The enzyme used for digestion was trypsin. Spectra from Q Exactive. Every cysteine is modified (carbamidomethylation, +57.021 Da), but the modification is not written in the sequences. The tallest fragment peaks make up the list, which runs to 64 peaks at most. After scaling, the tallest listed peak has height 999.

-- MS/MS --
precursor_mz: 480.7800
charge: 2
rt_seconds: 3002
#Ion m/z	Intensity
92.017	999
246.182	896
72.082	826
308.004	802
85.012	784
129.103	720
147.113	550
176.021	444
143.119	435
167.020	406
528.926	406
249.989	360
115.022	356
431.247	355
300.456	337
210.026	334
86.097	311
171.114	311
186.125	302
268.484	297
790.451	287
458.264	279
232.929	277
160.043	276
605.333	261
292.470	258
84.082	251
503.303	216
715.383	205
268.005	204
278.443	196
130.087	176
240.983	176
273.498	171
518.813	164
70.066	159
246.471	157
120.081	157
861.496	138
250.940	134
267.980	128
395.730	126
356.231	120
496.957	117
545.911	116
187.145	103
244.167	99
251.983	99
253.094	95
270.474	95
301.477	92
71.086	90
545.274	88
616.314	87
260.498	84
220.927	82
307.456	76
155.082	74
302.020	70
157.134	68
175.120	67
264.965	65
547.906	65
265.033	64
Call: VAGKFPDVK
ID confidence: secure
PTMs: none; Chemical formula: C45H73N11O12; Error: +1.5 ppm; Matched intensity: 39%; Backbone bonds with an ion: 6 of 8; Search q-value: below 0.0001; Observed mass: 959.545 Da
Peaks accounted for:
| m/z | ion |
|---|---|
| 246.182 | y2 |
| 72.082 | imm. V |
| 129.103 | y1-18 |
| 147.113 | y1 |
| 143.119 | a2 |
| 431.247 | y8^2 |
| 171.114 | b2 |
| 790.451 | y7 |
| 458.264 | y4 |
| 605.333 | y5 |
| 84.082 | imm. K-17 |
| 503.303 | b5 |
| 715.383 | b7 |
| 130.087 | y1-17 |
| 70.066 | imm. P |
| 120.081 | imm. F |
| 861.496 | y8 |
| 395.730 | y7^2 |
| 356.231 | b4 |